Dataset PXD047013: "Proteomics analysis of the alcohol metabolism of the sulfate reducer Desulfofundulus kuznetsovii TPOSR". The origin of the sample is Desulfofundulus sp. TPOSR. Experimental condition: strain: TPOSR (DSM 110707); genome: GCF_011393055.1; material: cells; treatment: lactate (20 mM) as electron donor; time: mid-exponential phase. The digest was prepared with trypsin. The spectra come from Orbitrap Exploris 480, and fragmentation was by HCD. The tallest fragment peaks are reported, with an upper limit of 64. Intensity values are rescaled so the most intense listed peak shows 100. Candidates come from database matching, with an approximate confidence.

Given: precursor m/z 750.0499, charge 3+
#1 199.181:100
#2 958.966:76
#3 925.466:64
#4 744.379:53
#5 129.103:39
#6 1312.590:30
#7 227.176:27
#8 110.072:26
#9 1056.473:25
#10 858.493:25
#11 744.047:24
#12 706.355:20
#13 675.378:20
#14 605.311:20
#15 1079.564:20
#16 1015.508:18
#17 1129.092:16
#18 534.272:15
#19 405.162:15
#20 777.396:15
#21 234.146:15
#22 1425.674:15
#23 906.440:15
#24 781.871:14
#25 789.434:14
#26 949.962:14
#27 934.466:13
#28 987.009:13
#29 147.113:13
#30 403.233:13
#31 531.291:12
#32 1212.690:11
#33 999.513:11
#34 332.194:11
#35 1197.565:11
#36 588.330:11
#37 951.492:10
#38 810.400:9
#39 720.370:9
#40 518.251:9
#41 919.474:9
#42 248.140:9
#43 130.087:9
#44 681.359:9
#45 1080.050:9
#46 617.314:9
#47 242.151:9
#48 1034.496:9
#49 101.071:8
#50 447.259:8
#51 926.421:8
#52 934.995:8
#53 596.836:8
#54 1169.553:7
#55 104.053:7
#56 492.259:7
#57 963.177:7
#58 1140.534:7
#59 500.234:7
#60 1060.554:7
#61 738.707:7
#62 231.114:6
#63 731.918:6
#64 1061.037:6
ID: QFMFRLQKIMDEYAGGVSK [very strong]
Mods: none
Elemental formula: C101H158N26O28S2
Mass error: +4.4 ppm
Share of listed intensity explained: 29%
Bond coverage: 9 of 18
Neutral mass: 2247.128 Da
Identified fragments:
#1 199.181:100 none
#2 958.966:76 none
#3 925.466:64 none
#4 744.379:53 precursor-NH3^3
#5 129.103:39 y1-H2O
#6 1312.590:30 none
#7 227.176:27 none
#8 110.072:26 none
#9 1056.473:25 y10
#10 858.493:25 none
#11 744.047:24 precursor-H2O^3
#12 706.355:20 none
#13 675.378:20 none
#14 605.311:20 none
#15 1079.564:20 none
#16 1015.508:18 none
#17 1129.092:16 none
#18 534.272:15 none
#19 405.162:15 none
#20 777.396:15 none
#21 234.146:15 y2
#22 1425.674:15 none
#23 906.440:15 none
#24 781.871:14 none
#25 789.434:14 none
#26 949.962:14 b16-NH3^2
#27 934.466:13 b7-NH3
#28 987.009:13 y17^2
#29 147.113:13 y1
#30 403.233:13 none
#31 531.291:12 b8-H2O^2
#32 1212.690:11 none
#33 999.513:11 none
#34 332.194:11 none
#35 1197.565:11 none
#36 588.330:11 b9-NH3^2
#37 951.492:10 b7
#38 810.400:9 y8
#39 720.370:9 none
#40 518.251:9 none
#41 919.474:9 none
#42 248.140:9 a2
#43 130.087:9 y1-NH3
#44 681.359:9 y7
#45 1080.050:9 none
#46 617.314:9 none
#47 242.151:9 none
#48 1034.496:9 none
#49 101.071:8 a1
#50 447.259:8 y5
#51 926.421:8 none
#52 934.995:8 none
#53 596.836:8 b9^2
#54 1169.553:7 y11
#55 104.053:7 imm. M
#56 492.259:7 none
#57 963.177:7 none
#58 1140.534:7 none
#59 500.234:7 none
#60 1060.554:7 none
#61 738.707:7 none
#62 231.114:6 none
#63 731.918:6 none
#64 1061.037:6 none